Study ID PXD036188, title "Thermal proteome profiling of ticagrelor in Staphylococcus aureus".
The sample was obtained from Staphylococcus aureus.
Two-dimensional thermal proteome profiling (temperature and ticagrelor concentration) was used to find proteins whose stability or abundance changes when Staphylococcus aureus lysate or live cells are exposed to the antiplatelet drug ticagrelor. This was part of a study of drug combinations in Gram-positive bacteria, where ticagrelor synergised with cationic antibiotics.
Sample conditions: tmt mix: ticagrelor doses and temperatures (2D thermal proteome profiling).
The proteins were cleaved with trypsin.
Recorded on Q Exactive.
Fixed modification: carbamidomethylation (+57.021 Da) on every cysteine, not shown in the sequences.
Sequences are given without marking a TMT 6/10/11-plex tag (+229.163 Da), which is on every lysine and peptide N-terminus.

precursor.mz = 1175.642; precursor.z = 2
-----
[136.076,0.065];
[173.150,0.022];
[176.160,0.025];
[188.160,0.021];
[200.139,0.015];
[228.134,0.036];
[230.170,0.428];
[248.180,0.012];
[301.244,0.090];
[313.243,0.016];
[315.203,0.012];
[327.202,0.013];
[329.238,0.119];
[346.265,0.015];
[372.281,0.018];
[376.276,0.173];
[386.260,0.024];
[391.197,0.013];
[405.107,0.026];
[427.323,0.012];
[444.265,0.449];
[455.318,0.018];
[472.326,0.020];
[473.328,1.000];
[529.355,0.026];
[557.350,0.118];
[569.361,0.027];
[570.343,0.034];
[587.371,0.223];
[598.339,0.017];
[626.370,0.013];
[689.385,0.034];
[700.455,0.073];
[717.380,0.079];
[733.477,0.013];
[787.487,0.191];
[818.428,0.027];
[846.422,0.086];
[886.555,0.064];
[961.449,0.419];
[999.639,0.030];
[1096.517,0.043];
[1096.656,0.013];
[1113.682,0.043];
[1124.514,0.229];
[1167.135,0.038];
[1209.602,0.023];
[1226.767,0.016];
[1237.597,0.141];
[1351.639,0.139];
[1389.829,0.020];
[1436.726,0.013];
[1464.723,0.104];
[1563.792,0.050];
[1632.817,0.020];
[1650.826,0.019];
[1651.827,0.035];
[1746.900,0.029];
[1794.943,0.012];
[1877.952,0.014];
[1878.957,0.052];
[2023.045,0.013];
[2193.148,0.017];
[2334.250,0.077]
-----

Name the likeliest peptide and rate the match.
VDICEDYINLVSLNPK
P(correct): 99%
Also possible: -

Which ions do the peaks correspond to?
376.276 [y1], 473.328 [y2], 587.371 [y3], 700.455 [y4], 787.487 [y5], 886.555 [y6], 999.639 [y7], 1113.682 [y8], 1226.767 [y9], 1389.829 [y10], 329.238 [b1], 444.265 [b2], 557.350 [b3], 717.380 [b4], 846.422 [b5], 961.449 [b6], 1124.514 [b7], 1237.597 [b8], 1351.639 [b9], 1464.723 [b10], 1563.792 [b11], 1650.826 [b12], 1877.952 [b14], 455.318 [y2-H2O], 569.361 [y3-H2O], 570.343 [y3-NH3], 1096.656 [y8-NH3], 1632.817 [b12-H2O], 301.244 [a1], 529.355 [a3], 689.385 [a4], 818.428 [a5], 1096.517 [a7], 1209.602 [a8], 1436.726 [a10], 1167.135 [precursor-NH3++], 200.139 [int(IN-CO)], 228.134 [int(IN)], 327.202 [int(NLV)], 391.197 [int(YIN)], 405.107 [int(CED)], 136.076 [imm Y], 230.170 [tag ion], 1651.827 [b12 isotope]

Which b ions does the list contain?
b1, b2, b3, b4, b5, b6, b7, b8, b9, b10, b11, b12 and b14.